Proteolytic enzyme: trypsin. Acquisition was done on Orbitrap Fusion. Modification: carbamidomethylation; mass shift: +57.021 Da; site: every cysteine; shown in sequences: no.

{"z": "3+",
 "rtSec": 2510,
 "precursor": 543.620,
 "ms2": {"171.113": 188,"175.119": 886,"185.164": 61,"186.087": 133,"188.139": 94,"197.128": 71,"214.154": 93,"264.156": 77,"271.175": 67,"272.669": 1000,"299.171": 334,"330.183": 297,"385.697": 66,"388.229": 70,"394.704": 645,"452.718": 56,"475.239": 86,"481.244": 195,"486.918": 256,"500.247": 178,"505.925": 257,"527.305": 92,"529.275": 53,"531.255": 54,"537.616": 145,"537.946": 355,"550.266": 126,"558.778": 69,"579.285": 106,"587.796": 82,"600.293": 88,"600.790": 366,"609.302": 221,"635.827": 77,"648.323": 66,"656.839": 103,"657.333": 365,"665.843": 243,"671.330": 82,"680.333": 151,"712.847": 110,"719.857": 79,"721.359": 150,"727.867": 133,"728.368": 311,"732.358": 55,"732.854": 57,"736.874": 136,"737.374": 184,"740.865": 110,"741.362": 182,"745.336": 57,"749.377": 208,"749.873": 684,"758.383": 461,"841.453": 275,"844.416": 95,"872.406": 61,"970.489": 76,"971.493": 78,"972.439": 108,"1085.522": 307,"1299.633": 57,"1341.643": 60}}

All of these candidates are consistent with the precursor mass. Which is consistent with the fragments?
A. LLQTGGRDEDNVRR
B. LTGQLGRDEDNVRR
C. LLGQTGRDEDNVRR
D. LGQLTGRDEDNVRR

D, LGQLTGRDEDNVRR. The matched b and y ions number 11 for A, 11 for B, 12 for C and 14 for D.

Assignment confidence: almost certain
Assigned peaks:
175.119,y1
272.669,y4 2+
330.183,y5 2+
394.704,y6 2+
558.778,y9 2+
609.302,y10 2+
665.843,y11 2+
486.918,y12 3+
758.383,y13 2+
505.925,y13 3+
171.113,b2
299.171,b3
841.453,b8
970.489,b9
1085.522,b10
727.867,b13 2+
527.305,y4-NH3
264.156,y4-NH3 2+
385.697,y6-H2O 2+
550.266,y9-NH3 2+
600.790,y10-NH3 2+
656.839,y11-H2O 2+
657.333,y11-NH3 2+
721.359,y12-NH3 2+
749.377,y13-H2O 2+
749.873,y13-NH3 2+
271.175,a3
537.616,precursor-H2O 3+
537.946,precursor-NH3 3+
186.087,internal-GQ
971.493,b9 isotope